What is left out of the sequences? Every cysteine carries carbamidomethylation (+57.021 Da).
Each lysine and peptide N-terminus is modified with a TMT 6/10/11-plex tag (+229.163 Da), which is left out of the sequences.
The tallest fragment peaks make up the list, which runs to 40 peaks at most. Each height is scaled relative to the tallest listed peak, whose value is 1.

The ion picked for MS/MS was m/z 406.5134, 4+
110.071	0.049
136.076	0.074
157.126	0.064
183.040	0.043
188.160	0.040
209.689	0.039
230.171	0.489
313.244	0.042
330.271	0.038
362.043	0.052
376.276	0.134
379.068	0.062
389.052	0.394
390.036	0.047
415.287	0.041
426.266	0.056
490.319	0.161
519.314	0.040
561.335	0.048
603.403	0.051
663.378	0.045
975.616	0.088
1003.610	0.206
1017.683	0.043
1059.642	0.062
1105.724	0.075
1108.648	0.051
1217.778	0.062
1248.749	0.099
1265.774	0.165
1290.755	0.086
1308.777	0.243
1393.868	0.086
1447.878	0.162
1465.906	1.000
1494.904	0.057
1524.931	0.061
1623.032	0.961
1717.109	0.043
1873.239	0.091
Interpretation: RGYGKINK
Certainty: probable, 90%
Lower-ranked matches: none
Chemical formula: C65[13C]12H130N17[15N]3O17 | Intensity explained: 39% | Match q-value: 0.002 | Source protein: Large ribosomal subunit protein uL30 (RPL7, P18124) | Location: 157-164 | Observed mass: 1622.024 Da | Order not shown by the fragments: R1-Y3
What each peak is:
y1	376.276
y2	490.319
y3	603.403
y5	1017.683
b4	663.378
b2-NH3	426.266
b5-NH3	1003.610
precursor	1623.032
Y immonium	136.076
whole tag	230.171

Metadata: Organism: Homo sapiens. Sample details: strain: SPC2 induced pluripotent stem cell line; material: iPSC-derived alveolar epithelial type 2 cells; time: day 113 of differentiation; medium: CK+DCI medium, 3D Matrigel alveolospheres. Proteolytic enzyme: trypsin. MS used: Q Exactive HF-X. Multiply charged fragments may be listed at their singly charged m/z, since the data were charge-deconvoluted.